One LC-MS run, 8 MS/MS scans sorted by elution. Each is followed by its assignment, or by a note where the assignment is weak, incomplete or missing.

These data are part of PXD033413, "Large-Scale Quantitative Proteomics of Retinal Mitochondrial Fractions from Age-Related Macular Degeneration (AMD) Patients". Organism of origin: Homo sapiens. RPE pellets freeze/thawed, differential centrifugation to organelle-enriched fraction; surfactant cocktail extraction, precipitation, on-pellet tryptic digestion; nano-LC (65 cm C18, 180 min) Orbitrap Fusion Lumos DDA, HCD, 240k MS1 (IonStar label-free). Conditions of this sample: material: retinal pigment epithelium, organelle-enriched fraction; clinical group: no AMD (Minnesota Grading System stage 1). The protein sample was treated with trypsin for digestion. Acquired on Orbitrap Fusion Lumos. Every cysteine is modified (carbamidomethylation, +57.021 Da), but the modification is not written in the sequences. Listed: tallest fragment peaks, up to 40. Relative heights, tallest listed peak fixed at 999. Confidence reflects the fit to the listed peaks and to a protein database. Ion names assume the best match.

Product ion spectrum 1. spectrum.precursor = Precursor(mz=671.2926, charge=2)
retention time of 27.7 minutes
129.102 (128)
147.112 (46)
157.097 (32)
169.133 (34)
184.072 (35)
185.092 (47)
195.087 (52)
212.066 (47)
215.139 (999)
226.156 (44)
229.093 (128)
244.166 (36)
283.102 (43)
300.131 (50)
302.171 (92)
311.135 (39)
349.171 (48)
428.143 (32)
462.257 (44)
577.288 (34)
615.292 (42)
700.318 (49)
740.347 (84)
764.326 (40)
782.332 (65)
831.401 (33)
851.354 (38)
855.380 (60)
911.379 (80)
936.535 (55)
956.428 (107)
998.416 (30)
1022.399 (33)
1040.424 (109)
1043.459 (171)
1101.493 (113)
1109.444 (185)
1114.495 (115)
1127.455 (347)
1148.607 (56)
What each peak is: 215.14: y2 +PV, 302.17: y3 +S, 428.14: b5, 782.33: b8 +PKE, 911.38: b9 +E, 1040.42: b10 +E, 1127.46: b11 +S, 764.33: b8-18, 1022.40: b10-18, 1109.44: b11-18, 157.10: int. SP-28, 185.09: int. SP, 212.07: int. D(-18.01)GG, 226.16: int. PK, 700.32: int. PKEEES
Possible sequences:
* DTD(-18.01)GGPKEEESPV	speculative, 15%
* D(-18.01)TDGGPKEEESPV	speculative, 15%
* DT(-18.01)DGGPKEEESPV	speculative, 5%

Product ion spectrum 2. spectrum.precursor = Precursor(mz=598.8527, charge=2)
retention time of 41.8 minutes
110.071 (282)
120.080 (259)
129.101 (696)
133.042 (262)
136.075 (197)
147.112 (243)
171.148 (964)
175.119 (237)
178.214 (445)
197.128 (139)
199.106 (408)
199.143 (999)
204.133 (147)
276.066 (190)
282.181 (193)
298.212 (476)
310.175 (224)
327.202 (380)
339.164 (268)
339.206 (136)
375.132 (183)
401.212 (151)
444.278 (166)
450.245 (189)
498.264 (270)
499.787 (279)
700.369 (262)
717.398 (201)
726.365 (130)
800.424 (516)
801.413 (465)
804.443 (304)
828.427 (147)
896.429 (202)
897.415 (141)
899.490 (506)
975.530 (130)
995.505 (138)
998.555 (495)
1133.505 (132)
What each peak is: 147.11: y1 +K, 204.13: y2 +G, 800.42: y9, 899.49: y10 +V, 450.25: y10^2, 998.56: y11 +V, 499.79: y11^2, 199.14: b2 +VV, 298.21: b3 +V, 129.10: y1-18, 700.37: y8-17, 171.15: a2, 282.18: int. VVT(-18.01)
Possible sequences:
* VVVVT(-18.01)GANTGIGK	fair, 80%
* VVVVTGANT(-18.01)GIGK	speculative, 5%
Source protein: Retinol dehydrogenase 11 (RDH11, Q8TC12); Protein positions: 43-55; Organism: Homo sapiens

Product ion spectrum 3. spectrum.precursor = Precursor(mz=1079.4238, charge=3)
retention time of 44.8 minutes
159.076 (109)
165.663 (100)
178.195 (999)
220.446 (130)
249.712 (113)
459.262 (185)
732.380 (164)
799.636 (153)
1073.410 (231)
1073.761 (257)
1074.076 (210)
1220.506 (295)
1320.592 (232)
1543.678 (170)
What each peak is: 459.26: y4, 732.38: y6 +CL, 1220.51: y10, 1543.68: y13 +SHV, 1073.41: p-17^3
Possible sequences:
* EDKEDEEDEEDDDVSHVDEEDCLGVQR selected as M+1	tentative, 60%

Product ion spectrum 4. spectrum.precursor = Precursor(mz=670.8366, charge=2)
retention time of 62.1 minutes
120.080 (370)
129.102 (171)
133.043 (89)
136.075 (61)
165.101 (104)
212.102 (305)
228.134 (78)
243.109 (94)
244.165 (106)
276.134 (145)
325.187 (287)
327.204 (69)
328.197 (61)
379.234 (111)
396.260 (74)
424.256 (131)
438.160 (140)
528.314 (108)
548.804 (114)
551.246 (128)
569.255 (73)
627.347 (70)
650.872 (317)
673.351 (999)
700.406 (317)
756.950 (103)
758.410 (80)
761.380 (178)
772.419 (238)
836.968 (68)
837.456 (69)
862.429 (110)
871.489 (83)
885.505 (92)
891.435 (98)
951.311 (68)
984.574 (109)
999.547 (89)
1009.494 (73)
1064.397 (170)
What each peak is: 673.35: y6, 772.42: y7 +V, 885.51: y8 +L, 999.55: y9 +N, 548.80: y10^2 +P, 569.26: b5, 129.10: y1-18, 438.16: b4-18, 551.25: b5-18, 325.19: int. PNL, 327.20: int. NLV, 424.26: int. PNLV
Possible sequences:
* EDPNLVPSIS(+27.99)NK	speculative, 20%
* EDPNLVPS(+27.99)ISNK	speculative, 20%

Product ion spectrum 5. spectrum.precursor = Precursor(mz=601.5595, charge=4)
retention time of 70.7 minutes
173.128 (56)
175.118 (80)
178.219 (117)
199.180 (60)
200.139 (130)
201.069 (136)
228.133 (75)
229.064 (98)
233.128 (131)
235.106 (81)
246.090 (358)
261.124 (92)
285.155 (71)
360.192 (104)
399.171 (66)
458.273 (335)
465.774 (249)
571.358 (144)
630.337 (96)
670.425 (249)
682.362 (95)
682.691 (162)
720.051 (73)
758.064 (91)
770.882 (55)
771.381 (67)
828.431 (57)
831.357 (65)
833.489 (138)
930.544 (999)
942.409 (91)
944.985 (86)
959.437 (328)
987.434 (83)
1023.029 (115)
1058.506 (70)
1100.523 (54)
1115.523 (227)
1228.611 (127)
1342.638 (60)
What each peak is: 175.12: y1 +R, 458.27: y4 +PSV, 571.36: y5 +L, 670.43: y6 +V, 833.49: y7 +Y, 930.54: y8 +P, 465.77: y8^2, 944.99: y17^2, 630.34: y17^3, 1023.03: y19^2 +GV, 682.36: y19^3, 720.05: y20^3 +L, 758.06: y21^3 +N, 246.09: b2 +MN, 229.06: b2-17, 399.17: b4-17, 200.14: int. NL-28, 228.13: int. NL, 233.13: int. PY-28, 235.11: int. AY, 261.12: int. PY, 285.16: int. NLG, 360.19: int. PYV, 682.69: y19^3 iso1
Possible sequences:
* MNLGVGAYRD(-18.01)DNGKPYVLPSVR	speculative, 20%
* MNLGVGAYRDD(-18.01)NGKPYVLPSVR	speculative, 20%

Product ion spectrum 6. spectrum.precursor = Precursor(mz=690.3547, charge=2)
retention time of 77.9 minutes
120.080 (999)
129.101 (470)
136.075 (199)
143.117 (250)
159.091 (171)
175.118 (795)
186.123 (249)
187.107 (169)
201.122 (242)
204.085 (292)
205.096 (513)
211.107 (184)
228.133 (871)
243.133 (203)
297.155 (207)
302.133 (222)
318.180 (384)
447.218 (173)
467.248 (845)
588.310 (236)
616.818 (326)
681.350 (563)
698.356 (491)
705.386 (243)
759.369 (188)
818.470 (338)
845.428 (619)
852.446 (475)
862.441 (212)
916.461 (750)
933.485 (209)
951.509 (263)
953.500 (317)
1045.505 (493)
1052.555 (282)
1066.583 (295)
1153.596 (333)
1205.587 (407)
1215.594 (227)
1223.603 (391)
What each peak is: 175.12: y1 +R, 862.44: y7, 933.49: y8 +A, 467.25: y8^2, 588.31: y10^2 +LE, 616.82: y11^2 +G, 205.10: b2 +FG, 318.18: b3 +L, 447.22: b4 +E, 1205.59: b11, 698.36: y6-17, 845.43: y7-17, 916.46: y8-17, 1045.51: y9-17, 1215.59: y11-17, 681.35: p-18^2, 201.12: int. SL, 243.13: int. LE, 120.08: imm F
Possible sequences:
* FGLEAFSD(-18.01)SLRR	tentative, 50%
* FGLEAFS(-18.01)DSLRR	speculative, 20%
* FGLEAFSDS(-18.01)LRR	speculative, 20%
Source protein: Retinol dehydrogenase 5 (RDH5, Q92781); Protein positions: 180-191; Organism: Homo sapiens

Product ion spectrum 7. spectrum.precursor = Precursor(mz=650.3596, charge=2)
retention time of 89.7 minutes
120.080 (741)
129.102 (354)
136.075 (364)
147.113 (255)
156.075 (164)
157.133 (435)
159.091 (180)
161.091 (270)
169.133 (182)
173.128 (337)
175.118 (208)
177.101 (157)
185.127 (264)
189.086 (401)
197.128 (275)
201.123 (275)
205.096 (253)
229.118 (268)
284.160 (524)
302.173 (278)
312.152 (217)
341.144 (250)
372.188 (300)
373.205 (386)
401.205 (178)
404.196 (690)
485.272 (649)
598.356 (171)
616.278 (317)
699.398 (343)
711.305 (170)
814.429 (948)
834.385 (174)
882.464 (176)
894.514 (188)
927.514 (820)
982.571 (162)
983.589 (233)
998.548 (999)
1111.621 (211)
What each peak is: 147.11: y1 +K, 372.19: y3 +N(-17.03)Q, 485.27: y4 +I, 598.36: y5 +I, 699.40: y6 +T, 814.43: y7 +D, 927.51: y8 +I, 998.55: y9 +A, 1111.62: y10 +I, 189.09: b2 +TS, 302.17: b3 +I, 373.21: b4 +A, 129.10: y1-18, 284.16: b3-18, 161.09: a2, 157.13: int. IA-28, 173.13: int. SI-28, 185.13: int. IA, 201.12: int. SI, 229.12: int. ID, 401.21: int. AIDT
Possible sequences:
* TSIAIDTIIN(-17.03)QK	tentative, 45%
* TSIAIDTIINQ(-17.03)K	speculative, 30%

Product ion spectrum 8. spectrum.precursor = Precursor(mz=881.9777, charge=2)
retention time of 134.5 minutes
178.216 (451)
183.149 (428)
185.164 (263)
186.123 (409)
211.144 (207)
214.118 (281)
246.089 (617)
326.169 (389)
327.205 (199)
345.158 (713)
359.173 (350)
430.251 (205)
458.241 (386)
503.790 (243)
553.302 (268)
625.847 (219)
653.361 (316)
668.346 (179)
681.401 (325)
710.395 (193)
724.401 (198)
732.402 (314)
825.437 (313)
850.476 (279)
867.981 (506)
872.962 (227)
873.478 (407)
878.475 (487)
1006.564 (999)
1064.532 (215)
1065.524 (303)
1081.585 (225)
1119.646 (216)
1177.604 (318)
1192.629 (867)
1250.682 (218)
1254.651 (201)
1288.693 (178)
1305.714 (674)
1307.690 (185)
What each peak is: none made
Possible sequences: no reliable match